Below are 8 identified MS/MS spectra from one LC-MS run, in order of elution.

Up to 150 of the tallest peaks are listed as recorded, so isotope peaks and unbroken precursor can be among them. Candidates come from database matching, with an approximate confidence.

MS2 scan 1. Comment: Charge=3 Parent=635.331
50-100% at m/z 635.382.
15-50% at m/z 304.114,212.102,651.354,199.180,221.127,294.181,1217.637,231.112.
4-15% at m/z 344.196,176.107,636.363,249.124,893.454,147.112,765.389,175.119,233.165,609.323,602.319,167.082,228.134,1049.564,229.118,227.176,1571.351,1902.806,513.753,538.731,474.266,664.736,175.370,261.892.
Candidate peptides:
- FTLNPNPAGVQNPHIER (0.90)
Peak labels: 175.119 y1; 651.354 y5; 765.389 y6; 893.454 y7; 1049.564 y9; 1217.637 y11; 609.323 y11^2; 249.124 b2; 231.112 b2-H2O; 344.196 b3-H2O; 221.127 a2; 228.134 internal-AGV

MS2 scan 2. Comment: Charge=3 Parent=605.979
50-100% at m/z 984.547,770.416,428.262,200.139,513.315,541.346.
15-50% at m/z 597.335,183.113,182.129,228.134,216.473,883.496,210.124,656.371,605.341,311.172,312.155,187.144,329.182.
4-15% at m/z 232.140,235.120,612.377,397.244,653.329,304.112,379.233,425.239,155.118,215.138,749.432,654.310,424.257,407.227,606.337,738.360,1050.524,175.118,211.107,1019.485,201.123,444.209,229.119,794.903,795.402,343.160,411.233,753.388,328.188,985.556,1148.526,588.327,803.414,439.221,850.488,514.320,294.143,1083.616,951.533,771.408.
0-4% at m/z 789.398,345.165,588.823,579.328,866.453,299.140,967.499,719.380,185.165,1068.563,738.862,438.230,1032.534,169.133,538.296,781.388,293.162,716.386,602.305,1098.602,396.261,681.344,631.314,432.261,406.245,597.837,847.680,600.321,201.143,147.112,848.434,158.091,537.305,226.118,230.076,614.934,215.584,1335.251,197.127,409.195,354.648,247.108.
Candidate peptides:
- QVIDVLETDSHFREK (0.99)
Peak labels: 147.112 y1; 432.261 y3; 579.328 y4; 716.386 y5; 803.414 y6; 1019.485 y8; 1148.526 y9; 631.314 y10^2; 738.360 y12^2; 794.903 y13^2; 228.134 b2; 210.124 b2-H2O; 211.107 b2-NH3; 438.230 b4-H2O; 439.221 b4-NH3; 537.305 b5-H2O; 538.296 b5-NH3; 200.139 a2; 201.143 a2 isotope; 738.862 y12^2 isotope; 795.402 y13^2 isotope
Likely also present: QVTINDLPVGR (2+, m/z 606.34): 175.118 y1; 232.140 y2; 329.182 b3; 428.262 y4; 541.346 y5; 656.371 y6; 770.416 y7; 883.496 y8; 984.547 y9; 1083.616 y10

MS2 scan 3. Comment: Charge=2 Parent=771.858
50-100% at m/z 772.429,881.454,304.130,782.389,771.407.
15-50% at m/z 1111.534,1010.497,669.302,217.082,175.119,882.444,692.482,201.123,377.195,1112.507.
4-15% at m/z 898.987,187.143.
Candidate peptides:
- TDNTTEVIYEAMR (0.99)
Peak labels: 175.119 y1; 377.195 y3; 669.302 y5; 782.389 y6; 881.454 y7; 1010.497 y8; 1111.534 y9; 217.082 b2

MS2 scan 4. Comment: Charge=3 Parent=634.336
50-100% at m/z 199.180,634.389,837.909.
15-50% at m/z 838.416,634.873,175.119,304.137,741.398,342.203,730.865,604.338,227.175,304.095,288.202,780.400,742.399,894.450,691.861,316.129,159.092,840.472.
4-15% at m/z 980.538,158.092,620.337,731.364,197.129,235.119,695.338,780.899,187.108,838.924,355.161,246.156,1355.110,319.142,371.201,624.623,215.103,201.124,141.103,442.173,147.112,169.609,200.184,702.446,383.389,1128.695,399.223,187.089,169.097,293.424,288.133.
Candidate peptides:
- ILDVASLEVLNEC[Carbamidomethyl]NRR (0.90)
Peak labels: 175.119 y1; 695.338 y11^2; 730.865 y12^2; 780.400 y13^2; 837.909 y14^2; 894.450 y15^2; 227.175 b2; 342.203 b3; 158.092 y1-NH3; 199.180 a2; 187.108 internal-DV-CO; 201.124 internal-SL; 215.103 internal-DV; 399.223 internal-LDVA; 200.184 a2 isotope; 731.364 y12^2 isotope; 780.899 y13^2 isotope; 838.416 y14^2 isotope; 838.924 y14^2 2nd isotope

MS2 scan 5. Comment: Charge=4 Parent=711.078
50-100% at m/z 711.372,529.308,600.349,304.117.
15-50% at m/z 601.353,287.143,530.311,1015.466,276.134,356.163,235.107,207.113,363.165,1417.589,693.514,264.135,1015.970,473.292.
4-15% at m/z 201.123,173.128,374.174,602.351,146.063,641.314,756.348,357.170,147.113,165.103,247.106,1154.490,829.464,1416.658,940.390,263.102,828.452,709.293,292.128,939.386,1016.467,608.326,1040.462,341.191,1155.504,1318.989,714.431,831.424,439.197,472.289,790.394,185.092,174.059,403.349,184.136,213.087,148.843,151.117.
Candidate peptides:
- [Acetyl]-MLSFQYPDVYRDETAVQDYHGHK (0.90)
Peak labels: 147.113 y1; 341.191 y3; 641.314 y5; 756.348 y6; 1015.466 y17^2; 174.059 b1; 287.143 b2; 374.174 b3; 356.163 b3-H2O; 146.063 a1; 363.165 internal-SFQ; 439.197 internal-FQY; 357.170 b3-H2O isotope; 1015.970 y17^2 isotope; 1016.467 y17^2 2nd isotope
Likely also present: EHINLGC[Carbamidomethyl]DVDFDIAGPSIR (3+, m/z 710.01): 472.289 y4; 529.308 y5; 600.349 y6; 828.452 y8

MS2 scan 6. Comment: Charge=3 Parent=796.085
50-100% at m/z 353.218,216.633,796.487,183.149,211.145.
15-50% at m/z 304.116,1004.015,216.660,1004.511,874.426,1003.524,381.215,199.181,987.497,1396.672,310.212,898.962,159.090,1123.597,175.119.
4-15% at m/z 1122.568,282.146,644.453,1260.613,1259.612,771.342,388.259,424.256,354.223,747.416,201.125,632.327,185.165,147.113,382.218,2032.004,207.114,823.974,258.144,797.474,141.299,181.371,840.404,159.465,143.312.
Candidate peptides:
- [Gln->pyro-Glu]-QGLVPLVNSVHGSQLGNAEDLQK (0.90)
Peak labels: 147.113 y1; 388.259 y3; 632.327 y5; 874.426 y8; 987.497 y9; 1259.612 y12; 1396.672 y13; 1003.524 y19^2; 282.146 b3; 381.215 b4; 258.144 y2-NH3; 840.404 y16-NH3^2; 353.218 a4; 310.212 internal-LVP; 424.256 internal-PLVN; 354.223 a4 isotope; 382.218 b4 isotope; 1260.613 y12 isotope

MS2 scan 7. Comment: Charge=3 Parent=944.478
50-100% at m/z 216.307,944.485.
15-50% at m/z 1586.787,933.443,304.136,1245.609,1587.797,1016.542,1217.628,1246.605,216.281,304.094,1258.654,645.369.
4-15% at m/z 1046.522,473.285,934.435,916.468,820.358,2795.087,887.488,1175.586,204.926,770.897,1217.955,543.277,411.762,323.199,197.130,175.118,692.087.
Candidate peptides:
- RGDESQFLLQAPGSSELEELTAQVAR (0.90)
Peak labels: 175.118 y1; 473.285 y4; 645.369 y6; 887.488 y8; 1016.542 y9; 1258.654 y11; 1586.787 y15; 820.358 b7; 933.443 b8; 1046.522 b9; 1245.609 b11; 1217.628 a11; 1246.605 b11 isotope; 1587.797 y15 isotope

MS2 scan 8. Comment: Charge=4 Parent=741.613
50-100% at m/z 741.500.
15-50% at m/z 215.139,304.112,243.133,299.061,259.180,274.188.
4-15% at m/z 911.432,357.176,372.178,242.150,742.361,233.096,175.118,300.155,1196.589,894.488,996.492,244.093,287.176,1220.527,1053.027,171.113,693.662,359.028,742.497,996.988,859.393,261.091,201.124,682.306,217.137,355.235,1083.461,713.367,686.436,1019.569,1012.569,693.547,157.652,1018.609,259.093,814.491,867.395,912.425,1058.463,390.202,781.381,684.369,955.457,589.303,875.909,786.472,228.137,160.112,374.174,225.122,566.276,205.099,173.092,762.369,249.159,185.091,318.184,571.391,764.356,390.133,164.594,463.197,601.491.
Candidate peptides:
- LEEMINELAVAMTAVKHEQEYMEVR (0.90)
Peak labels: 175.118 y1; 274.188 y2; 1083.461 y8; 1220.527 y9; 875.909 y14^2; 911.432 y15^2; 996.492 y17^2; 1053.027 y18^2; 243.133 b2; 372.178 b3; 859.393 b7; 713.367 b19^3; 867.395 y14-NH3^2; 225.122 b2-H2O; 955.457 b8-NH3; 1196.589 b11-NH3; 215.139 a2; 242.150 internal-AVA; 355.235 internal-LAVA; 357.176 internal-INE; 374.174 internal-EMI; 390.133 internal-EEM; 996.988 y17^2 isotope

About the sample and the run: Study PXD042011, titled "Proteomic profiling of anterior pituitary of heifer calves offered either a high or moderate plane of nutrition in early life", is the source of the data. The sample comes from Bos taurus. Digestion was done with trypsin. Fragmentation was carried out by HCD, with Q Exactive HF as the instrument.